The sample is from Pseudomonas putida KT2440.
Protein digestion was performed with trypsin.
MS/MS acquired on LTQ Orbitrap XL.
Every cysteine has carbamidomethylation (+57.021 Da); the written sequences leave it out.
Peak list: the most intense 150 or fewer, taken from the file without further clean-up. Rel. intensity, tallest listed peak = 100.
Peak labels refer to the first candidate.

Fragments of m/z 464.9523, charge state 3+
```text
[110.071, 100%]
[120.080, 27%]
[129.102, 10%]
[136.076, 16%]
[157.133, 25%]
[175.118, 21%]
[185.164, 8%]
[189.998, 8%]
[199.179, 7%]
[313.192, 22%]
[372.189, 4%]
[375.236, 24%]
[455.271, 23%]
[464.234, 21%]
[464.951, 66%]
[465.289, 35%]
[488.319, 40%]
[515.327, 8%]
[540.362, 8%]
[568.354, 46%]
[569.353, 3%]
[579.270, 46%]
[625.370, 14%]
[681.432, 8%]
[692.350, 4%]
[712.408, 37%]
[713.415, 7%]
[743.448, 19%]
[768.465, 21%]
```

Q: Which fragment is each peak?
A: 175.118 (y1+) | 375.236 (y3+) | 488.319 (y4+) | 625.370 (y5+) | 313.192 (y5++) | 712.408 (y6+) | 455.271 (b4+) | 568.354 (b5+) | 681.432 (b6+) | 768.465 (b7+) | 540.362 (a5+) | 464.951 (prec+++) | 110.071 (H immonium) | 465.289 (prec+++ M+1) | 569.353 (b5+ M+1) | 713.415 (y6+ M+1)

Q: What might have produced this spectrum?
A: ARLNIISHLLSR
Conf.: near certain, 99%

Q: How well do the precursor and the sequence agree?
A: -0.7 ppm, based on a calculated m/z of 464.9526.